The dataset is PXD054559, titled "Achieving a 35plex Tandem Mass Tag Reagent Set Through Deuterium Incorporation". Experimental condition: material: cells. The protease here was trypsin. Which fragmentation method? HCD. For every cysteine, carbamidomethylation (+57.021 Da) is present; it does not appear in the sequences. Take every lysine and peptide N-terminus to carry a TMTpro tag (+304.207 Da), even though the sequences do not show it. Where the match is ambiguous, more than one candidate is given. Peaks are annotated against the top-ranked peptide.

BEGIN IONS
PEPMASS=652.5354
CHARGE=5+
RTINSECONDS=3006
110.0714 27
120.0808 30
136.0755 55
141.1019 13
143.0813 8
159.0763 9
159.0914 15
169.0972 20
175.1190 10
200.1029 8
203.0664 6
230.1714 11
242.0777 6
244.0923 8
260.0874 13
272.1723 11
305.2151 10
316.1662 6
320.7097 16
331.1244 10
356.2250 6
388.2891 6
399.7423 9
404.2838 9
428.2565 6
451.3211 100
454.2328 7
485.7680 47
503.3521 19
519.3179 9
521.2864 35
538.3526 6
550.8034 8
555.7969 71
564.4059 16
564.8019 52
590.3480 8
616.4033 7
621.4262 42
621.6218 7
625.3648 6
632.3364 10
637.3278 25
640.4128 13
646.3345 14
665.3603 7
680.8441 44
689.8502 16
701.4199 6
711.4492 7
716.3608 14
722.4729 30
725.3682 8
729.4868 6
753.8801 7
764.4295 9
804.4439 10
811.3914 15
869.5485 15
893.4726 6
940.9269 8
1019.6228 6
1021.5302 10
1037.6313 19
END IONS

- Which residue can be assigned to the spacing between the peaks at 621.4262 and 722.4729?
  Gap: 101.0467 | Match: threonine (T) | Residue mass: 101.0477

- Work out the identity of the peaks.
    451.3211 y1
  564.4059 y2
  621.4262 y3
  722.4729 y4
  869.5485 y5
  1037.6313 y7
  519.3179 y7++
  404.2838 b1
  503.3521 b2
  640.4128 b3
  320.7097 b3++
  711.4492 b4
  356.2250 b4++
  399.7423 b5++
  428.2565 b6++
  485.7680 b7++
  521.2864 b8++
  564.8019 b9++
  646.3345 b10++
  689.8502 b11++
  725.3682 b12++
  753.8801 b13++
  811.3914 b14++
  940.9269 b17++
  1019.6228 y7-H2O
  555.7969 b9-H2O++
  637.3278 b10-H2O++
  680.8441 b11-H2O++
  716.3608 b12-H2O++
  141.1019 internal-PA-CO
  143.0813 internal-AA
  159.0763 internal-AS
  169.0972 internal-PA
  200.1029 internal-AQ
  203.0664 internal-DS
  242.0777 internal-SGD-H2O
  244.0923 internal-GDA
  260.0874 internal-SGD
  316.1662 internal-PAF
  331.1244 internal-ASGD
  110.0714 Imm-H
  120.0808 Imm-F
  136.0755 Imm-Y
  305.2151 intact tag

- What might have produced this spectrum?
  VVHASGDASYSAGDSGDAAAQPAFTGIK - near certain

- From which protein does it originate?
  Band 4.1-like protein 3 (EPB41L3, Q9Y2J2), residues 863 to 890.